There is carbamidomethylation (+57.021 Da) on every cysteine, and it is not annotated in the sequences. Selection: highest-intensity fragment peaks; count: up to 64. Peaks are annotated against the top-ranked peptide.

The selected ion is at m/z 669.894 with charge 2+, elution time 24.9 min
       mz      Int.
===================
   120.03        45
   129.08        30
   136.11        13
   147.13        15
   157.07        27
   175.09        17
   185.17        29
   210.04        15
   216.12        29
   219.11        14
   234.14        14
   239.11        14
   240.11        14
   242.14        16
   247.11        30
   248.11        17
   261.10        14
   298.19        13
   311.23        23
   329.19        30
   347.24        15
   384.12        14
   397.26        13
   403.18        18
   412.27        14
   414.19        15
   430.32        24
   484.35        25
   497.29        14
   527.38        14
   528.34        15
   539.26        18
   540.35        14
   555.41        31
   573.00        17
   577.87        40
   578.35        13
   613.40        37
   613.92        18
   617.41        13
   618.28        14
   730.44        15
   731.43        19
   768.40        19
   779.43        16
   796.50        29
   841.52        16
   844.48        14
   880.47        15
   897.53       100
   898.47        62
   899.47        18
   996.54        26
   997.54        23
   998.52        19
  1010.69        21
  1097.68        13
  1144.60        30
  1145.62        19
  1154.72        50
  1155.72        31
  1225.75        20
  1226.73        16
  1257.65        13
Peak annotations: y1-18 (129.08) | y1 (147.13) | b2 (185.17) | y2 (234.14) | b3 (242.14) | b4-18 (311.23) | b4 (329.19) | y3 (347.24) | y4 (484.35) | y5 (555.41) | y11(2+) (577.87) | y12(2+) (613.40) | y7 (796.50) | y8 (897.53) | y8+i (898.47) | y9 (1010.69) | y10 (1097.68) | y11 (1154.72) | y11+i (1155.72) | y12 (1225.75) | y12+i (1226.73)
Leading candidate: IAGSLTQLAHLSK (prob. 0.99)
PTMs: none; Elemental formula: C59H103N17O18; Explained intensity: 46%; Bond coverage: 11 of 12; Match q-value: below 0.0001; Protein match: Argininosuccinate lyase (argH, A9A331); Location: 381-393; Organism: Nitrosopumilus maritimus

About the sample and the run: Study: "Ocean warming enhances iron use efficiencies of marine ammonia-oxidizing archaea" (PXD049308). The sample was taken from Nitrosopumilus maritimus SCM1. The study asks how growth temperature and iron availability interact to shape iron requirements and iron use efficiency in the marine ammonia-oxidizing archaeon Nitrosopumilus maritimus SCM1. Cultures were grown at 23, 27 and 32 °C under low-iron (250 nM) and high-iron (1.25 µM) conditions, and whole-cell proteomes were compared. Recorded for this sample: strain: SCM1; material: whole cells; medium: trace metal clean medium with 1 mM ammonia. Peptides were generated by digestion with trypsin. Instrument: Orbitrap Fusion. Fragment masses are of low resolution, good to about 0.5 m/z.